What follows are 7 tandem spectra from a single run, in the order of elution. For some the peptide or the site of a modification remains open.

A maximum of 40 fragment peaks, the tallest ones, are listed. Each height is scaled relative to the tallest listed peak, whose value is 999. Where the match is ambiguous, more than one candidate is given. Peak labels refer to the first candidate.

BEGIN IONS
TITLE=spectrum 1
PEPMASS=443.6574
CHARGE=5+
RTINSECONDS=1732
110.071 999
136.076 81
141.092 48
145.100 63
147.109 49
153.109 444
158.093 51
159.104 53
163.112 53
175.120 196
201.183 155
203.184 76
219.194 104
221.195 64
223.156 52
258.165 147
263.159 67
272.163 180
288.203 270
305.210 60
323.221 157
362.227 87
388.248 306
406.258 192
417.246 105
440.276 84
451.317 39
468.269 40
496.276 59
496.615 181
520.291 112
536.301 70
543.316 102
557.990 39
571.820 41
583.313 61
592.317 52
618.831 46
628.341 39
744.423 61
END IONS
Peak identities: none made
Interpretation: none found
Measured neutral mass: 2213.251 Da

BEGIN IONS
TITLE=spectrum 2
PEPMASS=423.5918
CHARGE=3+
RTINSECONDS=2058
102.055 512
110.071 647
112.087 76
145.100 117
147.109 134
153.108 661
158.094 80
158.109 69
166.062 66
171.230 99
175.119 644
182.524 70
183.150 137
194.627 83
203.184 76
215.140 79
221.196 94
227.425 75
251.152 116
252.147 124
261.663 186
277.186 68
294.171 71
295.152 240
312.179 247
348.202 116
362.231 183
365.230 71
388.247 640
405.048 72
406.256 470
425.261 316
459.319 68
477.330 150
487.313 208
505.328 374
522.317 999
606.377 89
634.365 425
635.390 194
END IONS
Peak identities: [(522.317, "y_4"), (110.071, "immonium H"), (175.119, "y_1"), (102.055, "immonium E"), (406.256, "b_1"), (634.365, "b_3"), (505.328, "b_2"), (425.261, "y_3"), (312.179, "y_2"), (295.152, "y_2-NH3"), (487.313, "b_2-H2O"), (635.390, "y_5"), (261.663, "y_4(2+)"), (477.330, "a_2"), (251.152, "LH internal"), (348.202, "PLH internal"), (606.377, "a_3"), (158.094, "y_1-NH3"), (112.087, "immonium R-NH3")]
Interpretation: (itraq8)-TVELPLHR
Assignment confidence: 0.99
Modifications: an iTRAQ 8-plex tag on the N-terminus
Precursor mass error: -1.5 ppm
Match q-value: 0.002
Measured neutral mass: 1267.754 Da
Stretches of unproven order: none

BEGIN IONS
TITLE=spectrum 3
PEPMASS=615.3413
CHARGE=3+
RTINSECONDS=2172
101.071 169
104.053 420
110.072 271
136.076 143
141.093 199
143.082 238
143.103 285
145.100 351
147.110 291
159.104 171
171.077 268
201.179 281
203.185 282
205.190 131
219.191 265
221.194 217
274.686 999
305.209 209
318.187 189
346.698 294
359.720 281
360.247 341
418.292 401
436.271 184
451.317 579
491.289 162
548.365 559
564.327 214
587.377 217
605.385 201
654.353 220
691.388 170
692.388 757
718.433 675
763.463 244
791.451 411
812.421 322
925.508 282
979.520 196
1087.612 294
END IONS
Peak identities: none made
Interpretation: not identified
Measured neutral mass: 1843.002 Da

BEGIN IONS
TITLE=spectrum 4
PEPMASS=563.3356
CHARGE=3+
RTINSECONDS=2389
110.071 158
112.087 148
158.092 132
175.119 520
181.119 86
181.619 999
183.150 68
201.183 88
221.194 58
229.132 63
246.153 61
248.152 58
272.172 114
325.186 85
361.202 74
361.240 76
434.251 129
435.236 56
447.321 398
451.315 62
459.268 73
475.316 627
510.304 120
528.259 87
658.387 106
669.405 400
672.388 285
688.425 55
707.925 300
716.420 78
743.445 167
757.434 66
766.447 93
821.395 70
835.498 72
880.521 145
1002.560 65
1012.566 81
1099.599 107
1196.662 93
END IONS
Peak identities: none made
Interpretation: no confident match
Measured neutral mass: 1686.985 Da

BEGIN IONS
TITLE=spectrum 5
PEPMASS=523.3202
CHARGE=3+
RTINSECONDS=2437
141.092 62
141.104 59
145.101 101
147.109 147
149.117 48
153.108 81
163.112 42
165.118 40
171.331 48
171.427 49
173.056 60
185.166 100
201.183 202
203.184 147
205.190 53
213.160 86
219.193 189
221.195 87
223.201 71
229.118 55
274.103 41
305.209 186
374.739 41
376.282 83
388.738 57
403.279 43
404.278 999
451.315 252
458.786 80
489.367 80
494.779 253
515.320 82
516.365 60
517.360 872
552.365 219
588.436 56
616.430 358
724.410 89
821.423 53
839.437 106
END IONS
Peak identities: [(404.278, "b_1"), (517.360, "b_2"), (616.430, "b_3"), (451.315, "y_1"), (552.365, "y_2"), (305.209, "tag ion"), (839.437, "y_5"), (185.166, "IV-CO internal"), (724.410, "y_4"), (213.160, "IV internal"), (376.282, "a_1"), (489.367, "a_2"), (173.056, "DG internal"), (588.436, "a_3"), (229.118, "LD internal"), (821.423, "y_5-H2O"), (274.103, "GDT internal")]
Interpretation: (itraq8)-VIVLDGDTK(itraq8)
Assignment confidence: 0.95
Modifications: an iTRAQ 8-plex tag on the N-terminus and an iTRAQ 8-plex tag on K9
Precursor mass error: -3.5 ppm
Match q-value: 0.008
Measured neutral mass: 1566.939 Da
Stretches of unproven order: G6-D7

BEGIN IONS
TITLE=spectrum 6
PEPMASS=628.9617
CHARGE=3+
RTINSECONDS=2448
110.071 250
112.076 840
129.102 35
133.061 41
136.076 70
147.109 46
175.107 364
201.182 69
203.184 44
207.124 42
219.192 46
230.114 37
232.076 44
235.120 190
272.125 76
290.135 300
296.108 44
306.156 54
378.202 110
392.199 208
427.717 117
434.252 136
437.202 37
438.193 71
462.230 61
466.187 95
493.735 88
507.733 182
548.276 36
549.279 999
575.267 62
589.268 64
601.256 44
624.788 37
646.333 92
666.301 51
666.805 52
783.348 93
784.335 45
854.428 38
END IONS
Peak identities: none made
Interpretation: unassigned
Measured neutral mass: 1883.863 Da

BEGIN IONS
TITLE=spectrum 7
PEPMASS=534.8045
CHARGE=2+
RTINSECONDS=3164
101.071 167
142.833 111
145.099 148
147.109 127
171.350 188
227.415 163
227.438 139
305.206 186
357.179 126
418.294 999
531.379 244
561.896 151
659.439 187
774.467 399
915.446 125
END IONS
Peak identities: none made
Interpretation: no reliable match
Measured neutral mass: 1067.594 Da

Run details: The analysed material came from Capra hircus. Sample details: strain: Anhui white goat; material: ovary; itraq mix: prepubertal and pubertal ovaries. For digestion, trypsin was used. Spectra were acquired on Q Exactive HF.